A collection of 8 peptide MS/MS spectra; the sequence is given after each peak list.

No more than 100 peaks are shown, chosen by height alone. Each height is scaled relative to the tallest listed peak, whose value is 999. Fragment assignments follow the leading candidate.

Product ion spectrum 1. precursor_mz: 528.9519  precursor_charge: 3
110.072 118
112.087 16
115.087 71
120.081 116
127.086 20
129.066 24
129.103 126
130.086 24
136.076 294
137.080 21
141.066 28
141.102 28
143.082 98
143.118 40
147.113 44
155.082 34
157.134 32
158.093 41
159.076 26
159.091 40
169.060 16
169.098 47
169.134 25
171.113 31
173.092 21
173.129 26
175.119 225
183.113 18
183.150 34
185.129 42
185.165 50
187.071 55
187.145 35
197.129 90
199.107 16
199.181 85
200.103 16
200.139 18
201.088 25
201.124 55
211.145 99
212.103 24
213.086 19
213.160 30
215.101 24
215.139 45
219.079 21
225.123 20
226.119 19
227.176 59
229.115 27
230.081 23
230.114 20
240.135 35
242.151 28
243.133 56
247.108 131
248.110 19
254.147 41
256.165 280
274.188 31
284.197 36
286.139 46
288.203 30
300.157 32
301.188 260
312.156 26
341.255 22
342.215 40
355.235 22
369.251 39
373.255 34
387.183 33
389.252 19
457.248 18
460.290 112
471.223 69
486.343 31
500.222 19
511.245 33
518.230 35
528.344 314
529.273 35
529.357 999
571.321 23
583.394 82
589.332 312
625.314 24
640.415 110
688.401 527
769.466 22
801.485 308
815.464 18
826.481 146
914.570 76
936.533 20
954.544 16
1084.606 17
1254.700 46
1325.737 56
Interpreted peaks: 112.087 [imm. R-NH3], 158.093 [y1-NH3], 175.119 [y1], 274.188 [y2], 373.255 [y3], 486.343 [y4], 500.222 [b5-H2O], 518.230 [b5], 583.394 [y5], 640.415 [y6], 769.466 [y7], 826.481 [y8], 936.533 [y9-H2O], 954.544 [y9]
Call: MGSLEIQGEGPLVVR (confidence 90%)
Mass error: -0.2 ppm
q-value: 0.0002
Neutral mass: 1583.834 Da
Order not shown by the fragments: M1-E5

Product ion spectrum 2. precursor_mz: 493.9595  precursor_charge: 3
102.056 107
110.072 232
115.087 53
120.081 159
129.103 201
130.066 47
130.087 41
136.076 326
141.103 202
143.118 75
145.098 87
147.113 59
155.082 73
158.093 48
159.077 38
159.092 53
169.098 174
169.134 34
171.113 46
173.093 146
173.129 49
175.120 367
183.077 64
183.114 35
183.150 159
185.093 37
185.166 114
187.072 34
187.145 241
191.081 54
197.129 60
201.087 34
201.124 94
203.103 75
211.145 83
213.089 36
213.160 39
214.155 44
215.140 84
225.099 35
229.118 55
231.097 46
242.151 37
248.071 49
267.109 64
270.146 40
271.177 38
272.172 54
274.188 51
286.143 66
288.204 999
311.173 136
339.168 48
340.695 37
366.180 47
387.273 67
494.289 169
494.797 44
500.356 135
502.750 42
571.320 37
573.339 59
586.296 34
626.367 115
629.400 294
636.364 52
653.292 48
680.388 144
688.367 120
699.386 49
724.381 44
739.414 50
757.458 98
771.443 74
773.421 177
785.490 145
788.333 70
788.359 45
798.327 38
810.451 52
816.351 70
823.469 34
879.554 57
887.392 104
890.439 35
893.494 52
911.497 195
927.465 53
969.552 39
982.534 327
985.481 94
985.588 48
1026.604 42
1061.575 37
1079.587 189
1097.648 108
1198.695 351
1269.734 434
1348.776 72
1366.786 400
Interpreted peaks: 158.093 [y1-NH3], 175.120 [y1], 183.150 [a2], 211.145 [b2], 270.146 [int PAT], 271.177 [y2-NH3], 288.204 [y2], 571.320 [y5], 626.367 [y12-H2O(2+)], 1026.604 [y9], 1097.648 [y10], 1198.695 [y11], 1269.734 [y12], 1348.776 [y13-H2O], 1366.786 [y13]
Call: LPATASVLRPADLR (confidence 99%)
Mass error: -0.2 ppm
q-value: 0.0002
Neutral mass: 1478.857 Da
Order not shown by the fragments: S6-R9, P10-D12

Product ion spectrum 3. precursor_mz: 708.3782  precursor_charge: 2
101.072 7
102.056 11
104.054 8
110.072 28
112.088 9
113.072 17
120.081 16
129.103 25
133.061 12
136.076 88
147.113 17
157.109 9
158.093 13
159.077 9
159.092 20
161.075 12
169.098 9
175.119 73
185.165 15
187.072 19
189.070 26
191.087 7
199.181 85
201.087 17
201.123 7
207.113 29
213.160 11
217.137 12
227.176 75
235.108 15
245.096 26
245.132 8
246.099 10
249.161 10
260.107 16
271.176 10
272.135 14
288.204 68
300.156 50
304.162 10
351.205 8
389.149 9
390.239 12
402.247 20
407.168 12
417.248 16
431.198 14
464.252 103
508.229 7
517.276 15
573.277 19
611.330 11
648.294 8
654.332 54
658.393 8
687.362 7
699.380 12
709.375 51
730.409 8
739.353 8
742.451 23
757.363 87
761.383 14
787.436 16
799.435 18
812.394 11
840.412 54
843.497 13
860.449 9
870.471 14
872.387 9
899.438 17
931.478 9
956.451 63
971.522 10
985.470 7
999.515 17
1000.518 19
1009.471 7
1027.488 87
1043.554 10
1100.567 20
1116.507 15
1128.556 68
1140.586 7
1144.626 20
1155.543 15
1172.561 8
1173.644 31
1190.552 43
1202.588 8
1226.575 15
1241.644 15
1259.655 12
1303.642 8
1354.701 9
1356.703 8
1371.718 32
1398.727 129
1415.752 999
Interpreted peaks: 102.056 [imm. E], 112.088 [imm. R-NH3], 157.109 [y1-H2O], 158.093 [y1-NH3], 175.119 [y1], 271.176 [y2-NH3], 272.135 [b2], 288.204 [y2], 417.248 [y3], 699.380 [prec-H2O(2+)], 730.409 [y6], 799.435 [b7], 843.497 [y7], 870.471 [b8], 971.522 [a9], 999.515 [b9], 1000.518 [b9 M+1], 1100.567 [a10], 1128.556 [b10], 1144.626 [y10], 1241.644 [b11], 1259.655 [y11], 1415.752 [prec]
Call: RDTAELLAEELR (confidence 90%)
Mass error: +0.2 ppm
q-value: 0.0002
Neutral mass: 1414.742 Da
Order not shown by the fragments: T3-E5

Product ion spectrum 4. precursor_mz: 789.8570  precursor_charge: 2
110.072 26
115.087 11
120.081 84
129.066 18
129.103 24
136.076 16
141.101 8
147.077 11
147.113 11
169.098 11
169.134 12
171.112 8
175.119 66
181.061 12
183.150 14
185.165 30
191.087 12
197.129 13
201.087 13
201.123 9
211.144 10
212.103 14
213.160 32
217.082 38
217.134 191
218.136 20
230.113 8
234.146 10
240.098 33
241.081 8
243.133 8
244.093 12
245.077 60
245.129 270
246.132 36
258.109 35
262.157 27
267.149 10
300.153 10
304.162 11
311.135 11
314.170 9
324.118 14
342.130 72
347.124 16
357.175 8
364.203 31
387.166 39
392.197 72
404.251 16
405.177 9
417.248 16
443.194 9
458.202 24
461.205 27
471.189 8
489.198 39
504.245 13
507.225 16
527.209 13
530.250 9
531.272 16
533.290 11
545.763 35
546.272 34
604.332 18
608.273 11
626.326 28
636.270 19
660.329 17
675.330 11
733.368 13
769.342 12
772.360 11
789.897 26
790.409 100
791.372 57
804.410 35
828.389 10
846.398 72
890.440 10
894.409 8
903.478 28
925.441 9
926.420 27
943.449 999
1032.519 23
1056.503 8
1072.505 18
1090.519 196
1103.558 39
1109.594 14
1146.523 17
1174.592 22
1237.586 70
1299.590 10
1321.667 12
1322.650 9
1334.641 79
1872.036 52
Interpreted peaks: 120.081 [imm. F], 175.119 [y1], 217.082 [a2], 217.134 [int PF-CO], 218.136 [int PF-CO M+1], 243.133 [int EI], 244.093 [int NE], 245.077 [b2], 245.129 [int PF], 246.132 [int PF M+1], 304.162 [y2], 324.118 [b3-H2O], 342.130 [b3], 392.197 [int PFF], 417.248 [y3], 461.205 [a4], 471.189 [b4-H2O], 489.198 [b4], 527.209 [int PGNEE], 545.763 [y9(2+)], 546.272 [int PFFPG], 608.273 [a5], 636.270 [b5], 675.330 [y5], 828.389 [y7-H2O], 846.398 [y7], 925.441 [y8-H2O], 926.420 [y8-NH3], 943.449 [y8], 1072.505 [y9-H2O], 1090.519 [y9], 1237.586 [y10], 1334.641 [y11]
Call: DEPFFPGNEEIER (confidence 99%)
Mass error: -0.2 ppm
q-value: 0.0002
Neutral mass: 1577.699 Da
Order not shown by the fragments: D1-E2, G7-N8

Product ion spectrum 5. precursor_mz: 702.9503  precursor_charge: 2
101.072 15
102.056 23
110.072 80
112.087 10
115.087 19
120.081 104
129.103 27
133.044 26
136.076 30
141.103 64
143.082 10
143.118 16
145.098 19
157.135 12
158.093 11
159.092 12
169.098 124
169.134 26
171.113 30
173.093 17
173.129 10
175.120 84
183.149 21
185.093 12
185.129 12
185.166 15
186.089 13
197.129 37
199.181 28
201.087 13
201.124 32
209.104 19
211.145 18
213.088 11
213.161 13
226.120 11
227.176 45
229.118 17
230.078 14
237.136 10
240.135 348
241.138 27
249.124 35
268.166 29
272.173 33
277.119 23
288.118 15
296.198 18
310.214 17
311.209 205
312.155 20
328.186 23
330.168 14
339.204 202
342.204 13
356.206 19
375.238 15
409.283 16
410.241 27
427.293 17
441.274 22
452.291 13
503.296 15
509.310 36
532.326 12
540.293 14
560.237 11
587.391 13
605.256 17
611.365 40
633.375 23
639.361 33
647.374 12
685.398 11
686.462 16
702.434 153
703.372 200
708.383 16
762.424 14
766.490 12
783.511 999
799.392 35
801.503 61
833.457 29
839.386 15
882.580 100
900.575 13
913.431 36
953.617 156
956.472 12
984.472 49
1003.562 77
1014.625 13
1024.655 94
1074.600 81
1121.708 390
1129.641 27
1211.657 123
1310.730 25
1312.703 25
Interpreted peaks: 112.087 [imm. R-NH3], 115.087 [int AA-CO], 141.103 [int PA-CO], 143.082 [int AA], 143.118 [a2], 158.093 [y1-NH3], 169.098 [int PA], 169.134 [int VP-CO], 171.113 [b2], 173.129 [int VT-CO], 175.120 [y1], 183.149 [int IP-CO], 185.166 [int VL-CO], 197.129 [int VP], 201.124 [int VT], 211.145 [int IP], 213.161 [int VL], 240.135 [int PAA], 241.138 [int PAA M+1], 268.166 [int GIP], 296.198 [int VPV], 310.214 [int PVL], 339.204 [int GIPA], 375.238 [y3], 409.283 [int VPVL], 452.291 [b5], 587.391 [y5], 686.462 [y6], 766.490 [y7-NH3], 783.511 [y7], 882.580 [y8], 953.617 [y9], 1024.655 [y10], 1121.708 [y11]
Call: LGIPAAVPVLVVTR (confidence 99%)
Mass error: -0.3 ppm
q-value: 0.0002
Neutral mass: 1403.886 Da
Order not shown by the fragments: L1-G2, L10-V11, V12-T13

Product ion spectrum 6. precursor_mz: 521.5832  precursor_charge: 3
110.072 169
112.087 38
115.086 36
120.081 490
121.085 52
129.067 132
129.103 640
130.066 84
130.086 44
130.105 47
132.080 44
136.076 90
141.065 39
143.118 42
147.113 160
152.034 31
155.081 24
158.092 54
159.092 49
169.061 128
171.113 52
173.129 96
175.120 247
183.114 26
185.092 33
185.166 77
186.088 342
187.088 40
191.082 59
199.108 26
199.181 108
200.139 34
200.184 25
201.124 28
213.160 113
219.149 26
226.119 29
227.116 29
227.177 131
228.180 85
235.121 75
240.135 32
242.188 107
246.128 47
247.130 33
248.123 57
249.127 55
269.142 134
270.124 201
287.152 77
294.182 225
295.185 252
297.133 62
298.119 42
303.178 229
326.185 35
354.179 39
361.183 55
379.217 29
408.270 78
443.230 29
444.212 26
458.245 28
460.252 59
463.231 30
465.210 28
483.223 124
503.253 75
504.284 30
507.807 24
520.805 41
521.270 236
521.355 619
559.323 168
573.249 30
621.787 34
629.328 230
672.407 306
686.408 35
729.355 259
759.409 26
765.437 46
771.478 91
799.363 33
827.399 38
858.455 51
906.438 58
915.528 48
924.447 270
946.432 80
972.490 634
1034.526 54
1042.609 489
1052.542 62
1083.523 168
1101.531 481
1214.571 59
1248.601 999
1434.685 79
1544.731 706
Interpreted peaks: 112.087 [imm. R-NH3], 120.081 [imm. F], 121.085 [imm. F M+1], 158.092 [y1-NH3], 159.092 [imm. W], 175.120 [y1], 287.152 [a2], 297.133 [b2-H2O], 298.119 [b2-NH3], 303.178 [y2], 443.230 [y7(2+)], 503.253 [y4], 573.249 [b4-H2O], 621.787 [b10-H2O(2+)], 729.355 [y6], 972.490 [y8], 1083.523 [y9-H2O], 1101.531 [y9], 1248.601 [y10], 1434.685 [y11]
Call: QWFESRPEAEQR (confidence 99%)
Mass error: +0.3 ppm
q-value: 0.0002
Neutral mass: 1561.728 Da
Order not shown by the fragments: P7-E8, A9-E10

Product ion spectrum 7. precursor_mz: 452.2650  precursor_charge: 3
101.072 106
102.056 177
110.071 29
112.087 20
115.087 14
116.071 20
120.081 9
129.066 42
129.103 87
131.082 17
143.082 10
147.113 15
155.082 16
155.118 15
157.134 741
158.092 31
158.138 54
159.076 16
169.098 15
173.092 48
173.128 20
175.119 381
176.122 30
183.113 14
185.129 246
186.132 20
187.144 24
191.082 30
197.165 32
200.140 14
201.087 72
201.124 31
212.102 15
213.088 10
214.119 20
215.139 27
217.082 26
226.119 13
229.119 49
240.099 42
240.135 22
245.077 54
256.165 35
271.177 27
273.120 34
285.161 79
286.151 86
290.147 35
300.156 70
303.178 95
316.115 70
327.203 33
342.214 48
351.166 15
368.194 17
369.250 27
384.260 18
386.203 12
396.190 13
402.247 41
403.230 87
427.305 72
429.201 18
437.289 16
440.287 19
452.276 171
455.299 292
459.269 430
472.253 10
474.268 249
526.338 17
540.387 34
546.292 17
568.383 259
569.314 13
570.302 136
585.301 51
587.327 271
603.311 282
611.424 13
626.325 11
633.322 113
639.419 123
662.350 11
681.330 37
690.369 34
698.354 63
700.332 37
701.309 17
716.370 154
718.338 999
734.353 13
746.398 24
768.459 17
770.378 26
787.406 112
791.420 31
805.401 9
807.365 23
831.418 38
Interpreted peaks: 101.072 [imm. Q], 102.056 [imm. E], 112.087 [imm. R-NH3], 158.092 [y1-NH3], 175.119 [y1], 176.122 [y1 M+1], 183.113 [b2-NH3], 200.140 [b2], 214.119 [int AAA], 256.165 [int AAL], 271.177 [b3], 286.151 [y2-NH3], 303.178 [y2], 327.203 [int AAAL], 342.214 [b4], 369.250 [int AALL], 402.247 [y3], 427.305 [a5], 437.289 [b5-H2O], 455.299 [b5], 459.269 [y4], 540.387 [a6], 568.383 [b6], 570.302 [y5-NH3], 587.327 [y5], 611.424 [a7], 639.419 [b7], 698.354 [y6-H2O], 716.370 [y6], 768.459 [b8], 770.378 [y7-NH3], 787.406 [y7]
Call: KAAALLAEQGVQR (confidence 99%)
Mass error: +0.2 ppm
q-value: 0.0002
Neutral mass: 1353.773 Da
Order not shown by the fragments: K1-A2

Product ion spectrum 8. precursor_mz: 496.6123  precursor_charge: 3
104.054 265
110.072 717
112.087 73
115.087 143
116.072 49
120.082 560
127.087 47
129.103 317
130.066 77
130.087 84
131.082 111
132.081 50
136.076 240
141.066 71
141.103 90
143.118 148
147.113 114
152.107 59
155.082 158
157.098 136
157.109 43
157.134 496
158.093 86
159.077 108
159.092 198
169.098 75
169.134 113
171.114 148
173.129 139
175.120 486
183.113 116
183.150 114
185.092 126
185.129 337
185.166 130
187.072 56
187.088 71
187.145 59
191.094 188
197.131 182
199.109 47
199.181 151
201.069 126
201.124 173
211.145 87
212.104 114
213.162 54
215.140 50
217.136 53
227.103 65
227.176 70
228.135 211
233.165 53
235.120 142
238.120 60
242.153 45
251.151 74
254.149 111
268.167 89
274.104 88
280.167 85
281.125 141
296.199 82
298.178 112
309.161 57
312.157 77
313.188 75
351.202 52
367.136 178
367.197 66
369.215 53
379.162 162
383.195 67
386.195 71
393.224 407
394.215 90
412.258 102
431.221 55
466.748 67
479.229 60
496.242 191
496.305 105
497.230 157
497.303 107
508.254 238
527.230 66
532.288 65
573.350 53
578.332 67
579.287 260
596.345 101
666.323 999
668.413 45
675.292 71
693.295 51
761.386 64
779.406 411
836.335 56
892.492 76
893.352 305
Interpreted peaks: 112.087 [imm. R-NH3], 120.082 [imm. F], 157.109 [y1-H2O], 157.134 [a2], 158.093 [y1-NH3], 175.120 [y1], 185.129 [b2], 274.104 [int SAD], 280.167 [int PSI-H2O], 298.178 [int PSI], 393.224 [y3], 412.258 [b4], 508.254 [y4], 578.332 [b6-H2O], 579.287 [y5], 596.345 [b6], 666.323 [y6], 761.386 [y7-H2O], 779.406 [y7], 892.492 [y8]
Call: ALINPSILSADFAR (confidence 99%)
Mass error: +0.5 ppm
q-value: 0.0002
Neutral mass: 1486.815 Da
Order not shown by the fragments: A1-L2, I3-N4, P5-S6, F12-A13

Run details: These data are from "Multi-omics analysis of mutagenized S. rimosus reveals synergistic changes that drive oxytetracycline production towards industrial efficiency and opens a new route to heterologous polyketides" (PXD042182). The analysed material came from Streptomyces rimosus subsp. rimosus. The enzyme used for digestion was trypsin. The experiment used Q Exactive HF as its mass spectrometer. The software merged each recognised isotope cluster into one peak at charge 1.